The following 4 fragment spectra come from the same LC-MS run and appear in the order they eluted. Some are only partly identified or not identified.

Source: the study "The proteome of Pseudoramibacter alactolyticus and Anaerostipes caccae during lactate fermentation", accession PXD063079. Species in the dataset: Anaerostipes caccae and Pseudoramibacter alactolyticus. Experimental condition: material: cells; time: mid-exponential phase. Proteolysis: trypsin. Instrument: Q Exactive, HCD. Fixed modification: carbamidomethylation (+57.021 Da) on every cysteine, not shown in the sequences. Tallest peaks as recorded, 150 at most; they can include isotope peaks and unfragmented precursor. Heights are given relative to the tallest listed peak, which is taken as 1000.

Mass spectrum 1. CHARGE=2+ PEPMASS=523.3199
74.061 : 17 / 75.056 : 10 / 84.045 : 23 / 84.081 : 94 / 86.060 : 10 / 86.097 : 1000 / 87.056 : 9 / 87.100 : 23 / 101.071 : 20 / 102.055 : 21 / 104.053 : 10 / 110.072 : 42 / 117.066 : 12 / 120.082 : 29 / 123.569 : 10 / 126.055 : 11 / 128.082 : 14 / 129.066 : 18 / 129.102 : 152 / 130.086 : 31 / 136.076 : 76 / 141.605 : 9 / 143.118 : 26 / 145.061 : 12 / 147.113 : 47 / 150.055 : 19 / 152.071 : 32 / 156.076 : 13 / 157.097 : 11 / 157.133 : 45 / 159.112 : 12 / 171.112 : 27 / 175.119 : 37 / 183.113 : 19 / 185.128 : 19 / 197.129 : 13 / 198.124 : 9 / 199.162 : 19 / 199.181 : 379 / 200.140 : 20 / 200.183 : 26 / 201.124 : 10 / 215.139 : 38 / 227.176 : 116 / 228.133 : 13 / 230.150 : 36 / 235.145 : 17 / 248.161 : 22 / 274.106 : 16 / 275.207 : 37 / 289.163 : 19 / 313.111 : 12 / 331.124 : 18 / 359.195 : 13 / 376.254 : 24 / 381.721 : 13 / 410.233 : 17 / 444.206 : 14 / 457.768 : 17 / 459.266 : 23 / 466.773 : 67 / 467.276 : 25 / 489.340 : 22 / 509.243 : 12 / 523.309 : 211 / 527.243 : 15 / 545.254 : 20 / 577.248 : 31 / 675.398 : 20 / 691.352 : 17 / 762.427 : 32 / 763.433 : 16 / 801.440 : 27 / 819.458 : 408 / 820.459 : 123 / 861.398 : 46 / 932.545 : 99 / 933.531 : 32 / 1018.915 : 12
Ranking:
  ILGSGELTKK - 0.99
Chemical formula: C46H84N12O15; Theoretical neutral mass: 1044.6179 Da; Matched intensity: 74%; Cleavages seen: 8 of 9
Assigned peaks:
imm T	74.06
imm E-18	84.05
imm K-17	84.08
imm L/I	86.10
imm L/I iso1	87.10
imm E	102.06
int. GS-28	117.07
y1-18	129.10
y1-17	130.09
int. LG-28	143.12
int. GS	145.06
y1	147.11
int. LG	171.11
int. LT-18	197.13
a2	199.18
a2 iso1	200.18
int. LT	215.14
b2	227.18
int. TK	230.15
y2	275.21
int. GSGE	331.12
y3	376.25
y7^2+	381.72
y8^2+	410.23
y9-18^2+	457.77
y9^2+	466.77
y9^2+ iso1	467.28
y4	489.34
y6	675.40
y7	762.43
y7 iso1	763.43
y8-18	801.44
y8	819.46
y8 iso1	820.46
y9	932.55

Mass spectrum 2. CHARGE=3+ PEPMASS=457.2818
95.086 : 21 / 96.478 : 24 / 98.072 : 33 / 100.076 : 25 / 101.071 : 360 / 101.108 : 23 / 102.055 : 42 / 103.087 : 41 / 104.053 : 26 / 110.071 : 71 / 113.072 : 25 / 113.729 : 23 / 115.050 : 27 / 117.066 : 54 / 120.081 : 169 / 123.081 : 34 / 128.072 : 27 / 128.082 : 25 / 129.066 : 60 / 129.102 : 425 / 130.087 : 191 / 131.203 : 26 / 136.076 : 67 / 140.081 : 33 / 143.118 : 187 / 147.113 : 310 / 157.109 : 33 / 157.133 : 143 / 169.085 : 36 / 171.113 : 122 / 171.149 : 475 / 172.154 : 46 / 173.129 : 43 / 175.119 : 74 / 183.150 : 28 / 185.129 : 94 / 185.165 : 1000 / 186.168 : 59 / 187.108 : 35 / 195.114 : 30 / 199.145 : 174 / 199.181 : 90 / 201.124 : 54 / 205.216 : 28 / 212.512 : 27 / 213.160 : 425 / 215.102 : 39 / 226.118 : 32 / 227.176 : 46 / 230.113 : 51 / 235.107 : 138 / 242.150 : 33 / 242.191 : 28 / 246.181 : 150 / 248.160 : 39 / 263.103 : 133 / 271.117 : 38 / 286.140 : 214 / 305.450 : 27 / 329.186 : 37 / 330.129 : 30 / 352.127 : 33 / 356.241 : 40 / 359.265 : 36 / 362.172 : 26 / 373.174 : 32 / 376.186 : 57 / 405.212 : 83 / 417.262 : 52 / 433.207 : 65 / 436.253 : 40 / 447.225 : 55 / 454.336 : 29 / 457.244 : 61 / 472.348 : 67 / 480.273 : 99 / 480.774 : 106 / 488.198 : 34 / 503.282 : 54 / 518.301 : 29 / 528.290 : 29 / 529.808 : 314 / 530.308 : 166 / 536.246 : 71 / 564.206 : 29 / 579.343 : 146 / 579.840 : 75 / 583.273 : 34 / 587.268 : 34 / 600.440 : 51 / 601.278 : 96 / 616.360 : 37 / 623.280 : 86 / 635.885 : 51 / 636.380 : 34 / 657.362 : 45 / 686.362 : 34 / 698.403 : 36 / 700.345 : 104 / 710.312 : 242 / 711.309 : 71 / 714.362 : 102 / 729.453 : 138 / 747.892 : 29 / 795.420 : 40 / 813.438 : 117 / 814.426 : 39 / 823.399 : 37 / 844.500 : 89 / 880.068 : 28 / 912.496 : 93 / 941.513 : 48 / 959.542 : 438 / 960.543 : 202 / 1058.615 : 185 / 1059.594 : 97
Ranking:
  VLVVDDEKLIVK - 0.99
Chemical formula: C63H112N14O19; Theoretical neutral mass: 1368.8228 Da; Matched intensity: 44%; Cleavages seen: 9 of 11
Assigned peaks:
imm K	101.11
imm E	102.06
y1-18	129.10
y1-17	130.09
y1	147.11
a2	185.17
a2 iso1	186.17
b2	213.16
y2	246.18
int. VDD	330.13
y6-18^2+	356.24
y3	359.27
int. DEK	373.17
y4-18	454.34
y4	472.35
y8^2+	480.27
y8^2+ iso1	480.77
int. DDEK	488.20
y9^2+	529.81
y9^2+ iso1	530.31
y10^2+	579.34
y10^2+ iso1	579.84
y5	600.44
y11^2+	635.89
y11^2+ iso1	636.38
y8	959.54
y8 iso1	960.54
y9	1058.62

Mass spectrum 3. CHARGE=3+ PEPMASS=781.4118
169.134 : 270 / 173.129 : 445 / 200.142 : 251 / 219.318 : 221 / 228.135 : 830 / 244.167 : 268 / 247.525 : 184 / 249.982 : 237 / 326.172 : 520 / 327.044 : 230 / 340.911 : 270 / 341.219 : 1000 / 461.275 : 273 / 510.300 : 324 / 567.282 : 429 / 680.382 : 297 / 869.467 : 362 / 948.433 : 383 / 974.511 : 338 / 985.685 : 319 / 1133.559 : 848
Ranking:
  GAVLMPDLAIIDPQFTM[Oxidation]TAPPK - 0.60
Assigned peaks:
a3	200.14
b3	228.14
y2	244.17
int. PDL	326.17
b4	341.22
y10^2+	567.28
y10	1133.56

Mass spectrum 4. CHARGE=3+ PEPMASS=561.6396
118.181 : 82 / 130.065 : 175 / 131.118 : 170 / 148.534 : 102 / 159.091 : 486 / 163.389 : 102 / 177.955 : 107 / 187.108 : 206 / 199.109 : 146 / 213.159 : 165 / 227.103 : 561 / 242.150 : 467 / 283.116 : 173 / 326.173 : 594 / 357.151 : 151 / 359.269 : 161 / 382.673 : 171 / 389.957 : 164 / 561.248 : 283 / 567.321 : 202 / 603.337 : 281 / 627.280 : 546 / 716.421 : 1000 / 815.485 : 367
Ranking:
  LQPEVWDVLEDVIK - 0.90
Chemical formula: C78H123N17O24; Theoretical neutral mass: 1681.8927 Da; Matched intensity: 73%; Cleavages seen: 6 of 13
Assigned peaks:
imm W	159.09
int. PE-28	199.11
int. VL	213.16
int. PE	227.10
b2	242.15
int. PEV	326.17
y3	359.27
b5	567.32
y5	603.34
int. PEVWD	627.28
y6	716.42
y7	815.49